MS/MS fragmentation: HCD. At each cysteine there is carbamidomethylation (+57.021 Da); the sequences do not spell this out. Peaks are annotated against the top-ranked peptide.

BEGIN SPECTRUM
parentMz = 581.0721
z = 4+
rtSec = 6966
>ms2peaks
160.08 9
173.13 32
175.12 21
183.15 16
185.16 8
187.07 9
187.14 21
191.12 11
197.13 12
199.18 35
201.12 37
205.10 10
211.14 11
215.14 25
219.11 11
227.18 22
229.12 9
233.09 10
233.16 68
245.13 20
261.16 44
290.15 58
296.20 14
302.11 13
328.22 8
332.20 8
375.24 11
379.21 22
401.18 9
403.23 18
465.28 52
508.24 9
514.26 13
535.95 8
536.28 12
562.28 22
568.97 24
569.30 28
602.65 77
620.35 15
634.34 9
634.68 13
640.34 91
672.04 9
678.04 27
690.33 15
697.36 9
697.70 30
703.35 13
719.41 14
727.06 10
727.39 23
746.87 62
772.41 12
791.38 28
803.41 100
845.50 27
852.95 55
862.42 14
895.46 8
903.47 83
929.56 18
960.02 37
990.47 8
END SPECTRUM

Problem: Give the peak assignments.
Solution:
y1	175.12
y5	620.35
y6 2+	379.21
y12 2+	746.87
y13 2+	803.41
y13 3+	535.95
y14 2+	852.95
y14 3+	568.97
y15 2+	903.47
y15 3+	602.65
y16 2+	960.02
y16 3+	640.34
y17 3+	678.04
y18 3+	727.06
b3	290.15
b4	403.23
a4	375.24
TV-CO internal	173.13
LT-CO internal	187.14
AF-CO internal	191.12
LT-H2O internal	197.13
LL-CO internal	199.18
TV internal	201.12
LT internal	215.14
AF internal	219.11
LL internal	227.18
FL-CO internal	233.16
FL internal	261.16
LLT internal	328.22
AFL internal	332.20
y13 3+ M+1	536.28
y14 3+ M+1	569.30
y18 3+ M+1	727.39

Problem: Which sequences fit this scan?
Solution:
1. AAFLLTVLSERPEHHNLAFR	99%

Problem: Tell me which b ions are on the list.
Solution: b3 and b4.

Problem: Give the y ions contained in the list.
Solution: y1, y5, y6, y12, y13, y14, y15, y16, y17 and y18.

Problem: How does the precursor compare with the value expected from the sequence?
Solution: The calculated m/z equals 581.0683; accordingly, the error equals +6.6 ppm.

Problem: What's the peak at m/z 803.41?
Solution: What appears at m/z 803.41 is y13 2+, namely the last 13 residues (LSERPEHHNLAFR), charge 2+.